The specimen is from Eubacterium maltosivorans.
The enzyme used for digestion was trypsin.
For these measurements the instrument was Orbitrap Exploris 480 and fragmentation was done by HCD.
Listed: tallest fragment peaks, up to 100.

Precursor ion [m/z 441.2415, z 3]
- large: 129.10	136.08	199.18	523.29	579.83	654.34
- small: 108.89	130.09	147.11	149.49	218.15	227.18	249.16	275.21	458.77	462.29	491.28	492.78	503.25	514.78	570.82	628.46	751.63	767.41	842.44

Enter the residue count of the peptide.
It has 11 residues.

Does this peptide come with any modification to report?
No, none to report.

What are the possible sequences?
{"YLERAEKDVAK": "99%"}

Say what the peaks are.
129.10 y1-H2O | 130.09 y1-NH3 | 136.08 imm Y | 147.11 y1 | 218.15 y2 | 249.16 a2 | 458.77 y8(2+) | 503.25 b8(2+) | 514.78 y9-NH3(2+) | 523.29 y9(2+) | 570.82 y10-H2O(2+) | 579.83 y10(2+)

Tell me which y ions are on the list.
y1, y2, y8, y9 and y10.

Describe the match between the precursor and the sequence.
Expected m/z 441.2419; deviation -0.8 ppm.

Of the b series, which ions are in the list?
b8.

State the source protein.
CO-methylating acetyl-CoA synthase (cdhC, A0A4P9CC37), residues 19 to 29.